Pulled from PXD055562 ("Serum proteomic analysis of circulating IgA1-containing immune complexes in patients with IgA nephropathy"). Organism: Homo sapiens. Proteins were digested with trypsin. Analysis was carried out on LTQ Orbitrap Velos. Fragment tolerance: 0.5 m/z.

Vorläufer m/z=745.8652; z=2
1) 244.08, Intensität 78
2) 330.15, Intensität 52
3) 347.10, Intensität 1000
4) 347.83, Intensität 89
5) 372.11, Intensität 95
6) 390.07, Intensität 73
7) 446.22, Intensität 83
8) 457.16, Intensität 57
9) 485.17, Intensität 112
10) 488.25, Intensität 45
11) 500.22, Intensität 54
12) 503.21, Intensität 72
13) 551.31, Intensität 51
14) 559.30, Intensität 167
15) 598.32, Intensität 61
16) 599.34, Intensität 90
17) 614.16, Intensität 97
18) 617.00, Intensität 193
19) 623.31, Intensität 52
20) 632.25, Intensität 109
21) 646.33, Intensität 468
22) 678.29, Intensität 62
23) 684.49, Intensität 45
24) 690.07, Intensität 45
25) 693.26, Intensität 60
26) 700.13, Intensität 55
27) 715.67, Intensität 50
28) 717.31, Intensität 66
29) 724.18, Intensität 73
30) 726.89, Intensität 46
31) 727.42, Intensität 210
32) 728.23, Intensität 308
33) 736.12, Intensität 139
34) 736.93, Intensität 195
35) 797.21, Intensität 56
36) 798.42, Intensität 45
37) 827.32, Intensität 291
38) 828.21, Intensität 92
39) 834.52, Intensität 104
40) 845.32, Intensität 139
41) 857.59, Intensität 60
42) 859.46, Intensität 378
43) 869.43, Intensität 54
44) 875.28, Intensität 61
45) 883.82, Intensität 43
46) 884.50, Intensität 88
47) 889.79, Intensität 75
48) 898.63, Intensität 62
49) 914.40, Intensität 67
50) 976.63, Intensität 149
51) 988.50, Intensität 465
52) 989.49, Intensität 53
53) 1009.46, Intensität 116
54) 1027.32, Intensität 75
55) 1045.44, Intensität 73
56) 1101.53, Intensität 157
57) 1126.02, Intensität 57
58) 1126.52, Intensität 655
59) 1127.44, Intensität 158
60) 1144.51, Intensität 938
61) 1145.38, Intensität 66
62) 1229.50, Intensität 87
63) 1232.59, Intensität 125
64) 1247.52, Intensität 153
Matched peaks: 372.11 is b3-H2O+, 390.07 is b3+, 446.22 is y4+, 485.17 is b4-H2O+, 503.21 is b4+, 551.31 is y10++, 736.93 is parent-H2O++, 834.52 is b7+, 988.50 is y9+, 989.49 is y9+ isotope, 1027.32 is b9-H2O+, 1045.44 is b9+, 1101.53 is y10+
Peptide call: LEM(+15.99)IAMENPADLK (probable, 90%)
Modified residues: oxidation on M3 | Molecular formula: C63H107N15O22S2 | Monoisotopic mass: 1489.7157 Da | Matched intensity: 17% | Cleavages seen: 4 of 12 | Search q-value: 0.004 | Source protein: Ubiquitin-protein ligase E3A (UBE3A, Q05086) | Species: Homo sapiens | Neutral mass: 1489.716 Da